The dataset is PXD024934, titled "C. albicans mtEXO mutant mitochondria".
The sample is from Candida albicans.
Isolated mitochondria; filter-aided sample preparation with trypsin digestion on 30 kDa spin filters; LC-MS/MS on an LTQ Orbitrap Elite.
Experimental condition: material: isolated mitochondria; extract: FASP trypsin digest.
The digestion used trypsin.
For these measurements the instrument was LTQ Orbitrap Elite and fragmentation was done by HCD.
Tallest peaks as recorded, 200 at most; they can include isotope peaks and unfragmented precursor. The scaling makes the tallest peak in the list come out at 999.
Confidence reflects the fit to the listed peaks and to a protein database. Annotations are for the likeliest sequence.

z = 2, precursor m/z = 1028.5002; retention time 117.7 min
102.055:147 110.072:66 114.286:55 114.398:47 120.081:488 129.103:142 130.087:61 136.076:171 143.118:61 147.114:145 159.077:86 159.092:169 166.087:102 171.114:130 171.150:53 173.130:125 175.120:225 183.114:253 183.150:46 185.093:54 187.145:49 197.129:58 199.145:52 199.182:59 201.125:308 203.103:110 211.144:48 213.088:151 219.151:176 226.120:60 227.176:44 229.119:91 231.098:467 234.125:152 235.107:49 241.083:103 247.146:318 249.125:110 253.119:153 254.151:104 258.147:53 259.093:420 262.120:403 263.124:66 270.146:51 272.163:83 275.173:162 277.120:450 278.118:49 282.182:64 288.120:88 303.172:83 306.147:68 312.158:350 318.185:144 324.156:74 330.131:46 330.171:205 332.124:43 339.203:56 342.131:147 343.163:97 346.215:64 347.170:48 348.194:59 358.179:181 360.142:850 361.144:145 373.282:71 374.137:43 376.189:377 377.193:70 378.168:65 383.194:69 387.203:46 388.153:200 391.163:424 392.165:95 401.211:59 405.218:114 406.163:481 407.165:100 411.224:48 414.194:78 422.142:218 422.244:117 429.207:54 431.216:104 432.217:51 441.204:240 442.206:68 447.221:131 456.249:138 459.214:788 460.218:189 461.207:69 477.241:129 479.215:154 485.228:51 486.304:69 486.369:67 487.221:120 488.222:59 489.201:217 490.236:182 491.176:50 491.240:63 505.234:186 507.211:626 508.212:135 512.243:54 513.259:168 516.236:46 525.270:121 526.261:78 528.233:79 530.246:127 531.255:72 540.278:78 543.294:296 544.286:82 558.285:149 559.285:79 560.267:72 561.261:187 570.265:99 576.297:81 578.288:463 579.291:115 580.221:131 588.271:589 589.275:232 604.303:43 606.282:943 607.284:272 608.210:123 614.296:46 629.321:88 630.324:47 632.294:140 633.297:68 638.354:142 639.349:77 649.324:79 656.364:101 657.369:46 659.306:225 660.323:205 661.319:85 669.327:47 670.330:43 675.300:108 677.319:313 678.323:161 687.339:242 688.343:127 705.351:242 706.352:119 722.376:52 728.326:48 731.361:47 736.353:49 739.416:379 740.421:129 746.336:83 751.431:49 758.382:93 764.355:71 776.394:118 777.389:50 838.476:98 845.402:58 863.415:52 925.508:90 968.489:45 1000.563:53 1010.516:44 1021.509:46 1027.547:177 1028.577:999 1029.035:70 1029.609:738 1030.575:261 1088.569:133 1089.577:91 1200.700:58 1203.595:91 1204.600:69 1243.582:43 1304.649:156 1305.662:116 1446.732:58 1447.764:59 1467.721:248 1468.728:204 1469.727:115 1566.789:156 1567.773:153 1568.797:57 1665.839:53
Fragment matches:
y1 +R: 175.120
y3 +GD: 347.170
y5 +PV: 543.294
y7 +PV: 739.416
y8 +V: 838.476
y9 +S: 925.508
y10 +Y: 1088.569
y11 +D: 1203.595
y12 +T: 1304.649
y13 +Y: 1467.721
y14 +V: 1566.789
y15 +V: 1665.839
b2 +NF: 262.120
b3 +E: 391.163
b4 +V: 490.236
y4-NH3: 429.207
y5-H2O: 525.270
y5-NH3: 526.261
y7-NH3: 722.376
b3-NH3: 374.137
a2: 234.125
imm(E): 102.055
imm(F): 120.081
imm(Y): 136.076
b2 isotope: 263.124
b3 isotope: 392.165
b4 isotope: 491.240
y7 isotope: 740.421
y10 isotope: 1089.577
y11 isotope: 1204.600
y12 isotope: 1305.662
y13 isotope: 1468.728
y13 2nd isotope: 1469.727
Sequence: NFEVVYTDYSVPVPVGDR
Estimated confidence: 0.90
Modified residues: none; Calculated monoisotopic mass: 2054.9949 Da; Mass error: -4.4 ppm; Matched intensity: 18%; Species: Candida albicans; Neutral mass: 2054.986 Da; Order not fixed by the main ion series: N1-F2, P12-V13, P14-V15, G16-D17